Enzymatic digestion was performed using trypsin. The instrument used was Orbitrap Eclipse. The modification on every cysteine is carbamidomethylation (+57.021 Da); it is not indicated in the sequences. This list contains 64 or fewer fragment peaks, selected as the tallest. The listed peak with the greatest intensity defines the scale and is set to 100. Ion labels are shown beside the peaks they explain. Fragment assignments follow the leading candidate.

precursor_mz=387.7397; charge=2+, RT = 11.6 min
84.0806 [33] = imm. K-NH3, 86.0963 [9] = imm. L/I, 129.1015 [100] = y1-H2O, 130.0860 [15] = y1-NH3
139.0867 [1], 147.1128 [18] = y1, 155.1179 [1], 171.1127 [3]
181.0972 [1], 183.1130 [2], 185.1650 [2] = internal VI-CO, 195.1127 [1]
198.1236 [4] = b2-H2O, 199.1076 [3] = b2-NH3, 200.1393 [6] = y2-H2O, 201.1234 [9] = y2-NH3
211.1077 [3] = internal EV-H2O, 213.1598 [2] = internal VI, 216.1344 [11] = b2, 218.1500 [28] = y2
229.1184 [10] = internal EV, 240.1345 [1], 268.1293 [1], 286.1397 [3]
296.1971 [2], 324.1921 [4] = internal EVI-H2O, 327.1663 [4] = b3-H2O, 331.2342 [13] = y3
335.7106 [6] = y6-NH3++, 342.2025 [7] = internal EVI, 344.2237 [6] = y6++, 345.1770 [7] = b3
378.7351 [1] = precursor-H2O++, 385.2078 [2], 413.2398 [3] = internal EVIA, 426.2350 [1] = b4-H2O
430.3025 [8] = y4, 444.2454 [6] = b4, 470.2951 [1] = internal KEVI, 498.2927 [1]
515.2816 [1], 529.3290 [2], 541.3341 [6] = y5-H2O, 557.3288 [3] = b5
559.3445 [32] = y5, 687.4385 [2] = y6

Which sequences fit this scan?
SKEVIAK
Confidence: confident

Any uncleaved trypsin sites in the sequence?
Yes, 1: after K2.

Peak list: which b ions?
b2, b3, b4 and b5.

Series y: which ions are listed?
y1, y2, y3, y4, y5 and y6.